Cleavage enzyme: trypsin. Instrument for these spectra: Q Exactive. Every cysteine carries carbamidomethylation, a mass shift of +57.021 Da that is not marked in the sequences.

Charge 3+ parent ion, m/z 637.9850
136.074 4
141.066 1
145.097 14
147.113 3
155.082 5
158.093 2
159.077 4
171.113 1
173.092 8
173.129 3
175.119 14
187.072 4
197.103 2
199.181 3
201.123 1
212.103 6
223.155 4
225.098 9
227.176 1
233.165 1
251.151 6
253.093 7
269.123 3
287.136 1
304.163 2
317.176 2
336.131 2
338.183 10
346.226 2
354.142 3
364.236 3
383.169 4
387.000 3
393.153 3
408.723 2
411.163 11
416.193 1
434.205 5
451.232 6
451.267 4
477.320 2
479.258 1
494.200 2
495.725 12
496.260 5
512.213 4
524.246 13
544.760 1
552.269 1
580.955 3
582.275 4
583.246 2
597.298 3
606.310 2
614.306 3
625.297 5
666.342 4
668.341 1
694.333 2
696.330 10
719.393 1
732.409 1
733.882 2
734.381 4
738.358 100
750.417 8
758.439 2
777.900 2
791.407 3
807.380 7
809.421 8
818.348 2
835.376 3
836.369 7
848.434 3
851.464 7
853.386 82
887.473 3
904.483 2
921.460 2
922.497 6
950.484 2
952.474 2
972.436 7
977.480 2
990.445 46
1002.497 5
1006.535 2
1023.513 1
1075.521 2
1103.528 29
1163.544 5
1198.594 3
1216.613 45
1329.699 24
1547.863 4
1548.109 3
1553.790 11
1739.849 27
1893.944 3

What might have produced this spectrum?
ATGESHILLHDTWFER
Confidence: almost certain

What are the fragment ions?
TG-18 internal: 141.066
a2: 145.097
b2-18: 155.082
y1-17: 158.093
TG internal: 159.077
b2: 173.092
y1: 175.119
GE internal: 187.072
SH-28 internal: 197.103
IL-28 internal: 199.181
b3-18: 212.103
HI-28 internal: 223.155
SH internal: 225.098
IL internal: 227.176
HI internal: 251.151
HD internal: 253.093
y2-17: 287.136
y2: 304.163
ESH-18 internal: 336.131
SHI internal: 338.183
ESH internal: 354.142
HIL internal: 364.236
GESH internal: 411.163
y3-17: 434.205
y3: 451.232
SHIL internal: 451.267
HILL internal: 477.320
LLHD internal: 479.258
y7^2: 495.725
y8^2: 552.269
b6: 583.246
y15^3: 614.306
a7: 668.341
b7: 696.330
y11^2: 733.882
y5: 738.358
b8-18: 791.407
b8: 809.421
y6-18: 835.376
y6: 853.386
b9-18: 904.483
b9: 922.497
y7-18: 972.436
y7: 990.445
y8: 1103.528
y9-18: 1198.594
y9: 1216.613
y10: 1329.699
y12: 1553.790
y14: 1739.849